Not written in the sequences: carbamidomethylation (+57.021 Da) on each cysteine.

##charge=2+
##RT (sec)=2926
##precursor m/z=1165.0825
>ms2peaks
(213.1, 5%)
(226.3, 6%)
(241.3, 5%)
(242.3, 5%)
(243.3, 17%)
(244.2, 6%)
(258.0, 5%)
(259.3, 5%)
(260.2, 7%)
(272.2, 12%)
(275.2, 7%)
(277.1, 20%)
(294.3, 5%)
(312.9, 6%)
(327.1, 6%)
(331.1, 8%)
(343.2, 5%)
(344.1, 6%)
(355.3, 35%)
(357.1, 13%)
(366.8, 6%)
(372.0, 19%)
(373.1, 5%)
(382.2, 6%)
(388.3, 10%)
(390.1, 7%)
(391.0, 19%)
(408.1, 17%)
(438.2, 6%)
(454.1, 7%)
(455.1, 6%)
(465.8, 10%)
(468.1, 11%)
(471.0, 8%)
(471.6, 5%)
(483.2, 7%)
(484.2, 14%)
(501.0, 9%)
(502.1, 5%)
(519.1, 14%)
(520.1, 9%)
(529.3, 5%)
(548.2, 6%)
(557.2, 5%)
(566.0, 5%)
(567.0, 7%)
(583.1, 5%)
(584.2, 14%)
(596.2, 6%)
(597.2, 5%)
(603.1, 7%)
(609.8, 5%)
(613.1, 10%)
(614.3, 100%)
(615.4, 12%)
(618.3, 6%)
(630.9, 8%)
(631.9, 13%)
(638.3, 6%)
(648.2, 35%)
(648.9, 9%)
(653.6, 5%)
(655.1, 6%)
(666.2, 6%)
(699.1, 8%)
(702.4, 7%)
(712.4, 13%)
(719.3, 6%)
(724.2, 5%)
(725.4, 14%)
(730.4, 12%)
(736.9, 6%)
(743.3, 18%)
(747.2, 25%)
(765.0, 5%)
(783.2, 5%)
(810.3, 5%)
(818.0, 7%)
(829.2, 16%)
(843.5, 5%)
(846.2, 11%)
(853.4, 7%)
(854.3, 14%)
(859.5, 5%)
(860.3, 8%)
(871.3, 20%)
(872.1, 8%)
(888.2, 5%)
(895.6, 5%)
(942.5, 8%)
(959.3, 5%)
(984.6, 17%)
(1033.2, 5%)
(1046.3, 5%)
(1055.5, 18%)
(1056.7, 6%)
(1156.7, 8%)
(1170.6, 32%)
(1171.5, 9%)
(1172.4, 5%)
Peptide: M(ox)ENQEVVLSIDAIQEPEQIK (0.99)
PTMs: oxidation on M1 | Formula: C99H165N25O37S | Theoretical neutral mass: 2328.1519 Da | Precursor error: -0.6 ppm | Matched intensity: 43% | Cleavages seen: 16 of 19 | Protein: Intracellular proteinase inhibitor (ipi, P39804) | Organism: Bacillus subtilis | Order not shown by the fragments: M1-E2, P16-E17, I19-K20
Assigned peaks: 260.2 -> y2, 277.1 -> b2, 388.3 -> y3, 391.0 -> b3, 519.1 -> b4, 614.3 -> y5, 615.4 -> y5 iso1, 648.2 -> b5, 719.3 -> a6, 725.4 -> y6-H2O, 743.3 -> y6, 747.2 -> b6, 829.2 -> b7-NH3, 846.2 -> b7, 853.4 -> y7-H2O, 854.3 -> y7-NH3, 871.3 -> y7, 872.1 -> y7 iso1, 959.3 -> b8, 984.6 -> y8, 1046.3 -> b9, 1055.5 -> y9, 1170.6 -> y10, 1171.5 -> y10 iso1

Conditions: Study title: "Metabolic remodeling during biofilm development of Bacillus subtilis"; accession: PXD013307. Taxon: Bacillus subtilis subsp. subtilis NCIB 3610 = ATCC 6051 = DSM 10. Conditions of this sample: strain: NCIB 3610; material: pellicle biofilm cells; time: 28 h. The proteins had been digested by trypsin. Fragmentation | HCD. Low-resolution MS/MS; allow 0.5 m/z on fragment masses.